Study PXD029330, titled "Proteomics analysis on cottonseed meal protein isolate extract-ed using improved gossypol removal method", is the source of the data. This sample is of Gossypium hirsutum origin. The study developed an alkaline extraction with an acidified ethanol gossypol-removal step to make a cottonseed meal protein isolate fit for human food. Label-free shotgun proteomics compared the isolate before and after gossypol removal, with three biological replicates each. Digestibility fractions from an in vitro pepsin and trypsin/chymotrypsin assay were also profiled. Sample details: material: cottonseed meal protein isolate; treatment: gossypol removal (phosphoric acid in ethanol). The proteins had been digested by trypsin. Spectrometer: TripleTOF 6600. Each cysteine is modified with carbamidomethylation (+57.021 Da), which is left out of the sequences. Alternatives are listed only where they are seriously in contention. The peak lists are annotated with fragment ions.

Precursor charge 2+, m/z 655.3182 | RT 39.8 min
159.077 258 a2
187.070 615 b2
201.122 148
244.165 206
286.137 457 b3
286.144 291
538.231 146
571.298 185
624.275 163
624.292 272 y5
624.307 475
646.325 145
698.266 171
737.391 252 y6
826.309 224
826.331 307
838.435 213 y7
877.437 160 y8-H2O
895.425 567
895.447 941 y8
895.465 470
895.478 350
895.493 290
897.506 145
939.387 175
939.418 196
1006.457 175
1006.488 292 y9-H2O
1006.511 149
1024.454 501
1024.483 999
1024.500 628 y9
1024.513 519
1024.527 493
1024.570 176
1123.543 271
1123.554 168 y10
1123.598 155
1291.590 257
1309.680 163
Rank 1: DAVEGTITFNDK
Confidence in the match: almost certain, 99%
Lower-ranked matches: n/a
Mods: none | Elemental formula: C56H88N14O22 | Precursor mass error: +1.6 ppm | Intensity explained: 33% | Bond coverage: 6 of 11 | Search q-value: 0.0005 | Observed mass: 1308.622 Da | Order not shown by the fragments: D1-A2, T8-K12